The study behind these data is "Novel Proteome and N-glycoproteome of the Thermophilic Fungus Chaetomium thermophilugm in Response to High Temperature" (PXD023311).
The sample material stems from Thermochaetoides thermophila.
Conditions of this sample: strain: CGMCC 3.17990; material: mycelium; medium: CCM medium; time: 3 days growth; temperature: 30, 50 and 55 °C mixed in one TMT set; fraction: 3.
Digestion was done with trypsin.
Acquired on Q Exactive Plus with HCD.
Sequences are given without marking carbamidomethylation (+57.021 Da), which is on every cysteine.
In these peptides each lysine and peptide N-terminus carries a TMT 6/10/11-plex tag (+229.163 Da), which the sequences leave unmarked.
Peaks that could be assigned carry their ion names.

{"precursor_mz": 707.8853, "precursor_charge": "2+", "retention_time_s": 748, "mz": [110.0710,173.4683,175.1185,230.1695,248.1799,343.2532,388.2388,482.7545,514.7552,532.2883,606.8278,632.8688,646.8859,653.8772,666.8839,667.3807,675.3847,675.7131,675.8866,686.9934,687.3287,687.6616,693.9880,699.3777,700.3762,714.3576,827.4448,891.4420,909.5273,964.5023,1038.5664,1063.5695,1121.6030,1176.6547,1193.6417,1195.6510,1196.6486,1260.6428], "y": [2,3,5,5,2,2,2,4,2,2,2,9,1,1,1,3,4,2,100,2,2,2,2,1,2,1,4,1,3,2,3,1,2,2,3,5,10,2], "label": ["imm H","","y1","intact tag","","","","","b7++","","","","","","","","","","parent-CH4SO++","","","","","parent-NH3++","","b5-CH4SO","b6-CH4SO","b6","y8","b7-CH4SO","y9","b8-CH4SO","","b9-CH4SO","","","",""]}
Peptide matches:
1. M(ox)EGNTLHVLR 90%
Modifications: oxidation on M1; Formula: C57[13C]4H104N17[15N]O18S; Calculated monoisotopic mass: 1413.7601 Da; Backbone bonds with an ion: 5 of 9; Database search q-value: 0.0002; Taxon: Chaetomium thermophilum; Residues whose order the peaks leave open: G3-L6, V8-L9